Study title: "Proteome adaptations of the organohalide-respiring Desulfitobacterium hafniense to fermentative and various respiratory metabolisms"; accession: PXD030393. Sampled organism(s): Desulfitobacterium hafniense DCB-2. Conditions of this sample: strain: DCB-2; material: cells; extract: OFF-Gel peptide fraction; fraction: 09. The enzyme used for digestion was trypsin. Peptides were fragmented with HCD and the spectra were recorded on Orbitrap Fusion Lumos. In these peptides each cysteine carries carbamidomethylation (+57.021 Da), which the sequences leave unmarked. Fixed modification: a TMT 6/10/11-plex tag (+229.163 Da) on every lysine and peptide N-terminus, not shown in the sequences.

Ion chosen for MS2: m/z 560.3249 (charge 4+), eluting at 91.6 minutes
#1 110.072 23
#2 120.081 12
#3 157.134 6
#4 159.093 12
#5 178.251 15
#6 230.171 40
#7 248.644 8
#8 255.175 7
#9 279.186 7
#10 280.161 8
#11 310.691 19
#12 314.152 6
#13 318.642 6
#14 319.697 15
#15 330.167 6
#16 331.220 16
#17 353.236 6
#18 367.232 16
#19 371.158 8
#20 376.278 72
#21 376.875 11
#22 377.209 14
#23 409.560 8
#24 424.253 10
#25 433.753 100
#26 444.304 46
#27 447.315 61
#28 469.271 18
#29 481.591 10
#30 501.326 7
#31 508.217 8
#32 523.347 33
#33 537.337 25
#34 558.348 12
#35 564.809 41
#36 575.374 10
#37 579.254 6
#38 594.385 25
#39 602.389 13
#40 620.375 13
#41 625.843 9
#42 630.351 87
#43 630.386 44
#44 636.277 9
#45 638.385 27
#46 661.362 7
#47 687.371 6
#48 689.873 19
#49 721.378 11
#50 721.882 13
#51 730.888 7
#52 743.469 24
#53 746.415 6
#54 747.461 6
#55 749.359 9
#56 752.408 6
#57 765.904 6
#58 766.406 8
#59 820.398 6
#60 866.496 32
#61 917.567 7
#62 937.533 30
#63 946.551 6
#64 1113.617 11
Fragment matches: y1 at 376.28; y2 at 447.32; y3 at 575.37; y5 at 747.46; y7 at 917.57; b1 at 331.22; b2 at 444.30; b3 at 630.39; b4 at 743.47; b8 at 1113.62; b9(2+) at 625.84; b10(2+) at 661.36; b11(2+) at 689.87; b12(2+) at 746.42; y3-17 at 558.35; a3 at 602.39; internal-PGTD at 371.16; internal-PGTDH at 508.22; internal-PGTDHA at 579.25; H immonium at 110.07; W immonium at 159.09; intact tag at 230.17
Proposed sequence: TLWLPGTDHAGIATQAK
Match confidence: almost certain
Modifications: only the fixed ones; Mass error: +5.8 ppm; Matched intensity: 39%; Bond coverage: 12 of 16; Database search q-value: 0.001; Precursor neutral mass: 2237.270 Da; Specificity: one end was not made by the enzyme; Order taken from the database: P5-D8, A13-T14